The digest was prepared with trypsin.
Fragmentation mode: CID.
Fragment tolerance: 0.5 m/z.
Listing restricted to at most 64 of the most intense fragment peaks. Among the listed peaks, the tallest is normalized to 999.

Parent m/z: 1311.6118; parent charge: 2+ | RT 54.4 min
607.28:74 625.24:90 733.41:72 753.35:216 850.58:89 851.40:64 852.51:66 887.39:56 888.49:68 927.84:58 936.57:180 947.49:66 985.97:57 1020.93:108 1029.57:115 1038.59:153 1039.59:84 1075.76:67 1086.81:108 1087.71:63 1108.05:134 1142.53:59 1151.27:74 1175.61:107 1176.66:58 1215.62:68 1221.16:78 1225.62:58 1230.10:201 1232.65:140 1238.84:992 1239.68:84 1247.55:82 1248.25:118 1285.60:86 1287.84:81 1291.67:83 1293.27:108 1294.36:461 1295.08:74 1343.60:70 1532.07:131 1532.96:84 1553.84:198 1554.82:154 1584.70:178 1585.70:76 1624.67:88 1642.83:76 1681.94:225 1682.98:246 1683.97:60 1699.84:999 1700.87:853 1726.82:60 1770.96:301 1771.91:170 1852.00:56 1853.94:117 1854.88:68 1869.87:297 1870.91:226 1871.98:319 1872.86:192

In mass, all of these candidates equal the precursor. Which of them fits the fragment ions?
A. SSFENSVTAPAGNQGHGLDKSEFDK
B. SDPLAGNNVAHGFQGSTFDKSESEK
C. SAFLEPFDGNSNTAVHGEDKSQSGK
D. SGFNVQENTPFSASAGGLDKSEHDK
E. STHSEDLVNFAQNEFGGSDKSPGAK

A, peptide SSFENSVTAPAGNQGHGLDKSEFDK.

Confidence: secure
What each peak is:
y5-H2O: 607.28
y5: 625.24
b7-H2O: 733.41
y6: 753.35
y16++: 850.58
b8: 852.51
y18++: 936.57
y19++: 985.97
y20++: 1029.57
y9: 1038.59
y9 isotope: 1039.59
y21++: 1086.81
y22++: 1151.27
y10: 1175.61
y10 isotope: 1176.66
y11: 1232.65
b24++: 1238.84
y12-NH3: 1343.60
b16: 1584.70
b17-NH3: 1624.67
y16-H2O: 1681.94
y16-H2O isotope: 1682.98
y16: 1699.84
y16 isotope: 1700.87
a18: 1726.82
y17: 1770.96
y17 isotope: 1771.91
b19-H2O: 1852.00
y18-H2O: 1853.94
b19: 1869.87
b19 isotope: 1870.91
y18: 1871.98
y18 isotope: 1872.86